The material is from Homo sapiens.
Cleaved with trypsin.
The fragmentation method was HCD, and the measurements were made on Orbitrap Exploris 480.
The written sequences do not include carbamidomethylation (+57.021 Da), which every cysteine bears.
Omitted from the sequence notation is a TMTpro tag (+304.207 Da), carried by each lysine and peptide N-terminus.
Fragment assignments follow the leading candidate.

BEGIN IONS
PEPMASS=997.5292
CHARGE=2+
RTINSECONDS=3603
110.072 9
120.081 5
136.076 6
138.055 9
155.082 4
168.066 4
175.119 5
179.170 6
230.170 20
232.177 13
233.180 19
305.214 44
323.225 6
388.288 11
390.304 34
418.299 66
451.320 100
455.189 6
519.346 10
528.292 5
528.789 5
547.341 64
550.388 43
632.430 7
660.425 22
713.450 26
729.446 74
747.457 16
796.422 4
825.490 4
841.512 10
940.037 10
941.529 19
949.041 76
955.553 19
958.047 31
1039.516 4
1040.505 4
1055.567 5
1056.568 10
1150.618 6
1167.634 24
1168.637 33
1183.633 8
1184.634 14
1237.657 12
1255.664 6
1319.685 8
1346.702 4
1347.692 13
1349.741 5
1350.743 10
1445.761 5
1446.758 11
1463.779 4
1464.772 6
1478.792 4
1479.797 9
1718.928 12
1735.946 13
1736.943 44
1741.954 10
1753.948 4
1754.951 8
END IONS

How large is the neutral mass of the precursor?
Computed: 1993.044 Da. Method: (m/z − 1.00728) × 2.

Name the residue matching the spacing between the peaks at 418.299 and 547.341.
gap=129.042; residue=glutamate (E); residue mass=129.043

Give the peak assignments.
451.320 y1
550.388 y2
713.450 y3
841.512 y4
955.553 y5
1167.634 y7
418.299 b1
547.341 b2
660.425 b3
1349.741 y9-H3PO4
1478.792 y10-H3PO4
729.446 b4-H3PO4
941.529 b6-H3PO4
1055.567 b7-H3PO4
1183.633 b8-H3PO4
1346.702 b9-H3PO4
1445.761 b10-H3PO4
390.304 a1
519.346 a2
632.430 a3
455.189 PDNQ internal
136.076 immonium Y
305.214 whole tag
1168.637 y7 iso1

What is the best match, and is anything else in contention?
1. IELS(+79.97)PDNQYVK, 0.99

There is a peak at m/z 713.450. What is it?
You are looking at y3 at m/z 713.450, which corresponds to the last 3 residues (YVK), charge 1+.

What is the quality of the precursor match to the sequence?
The theoretical m/z is 997.5282, which gives an error of +1.0 ppm.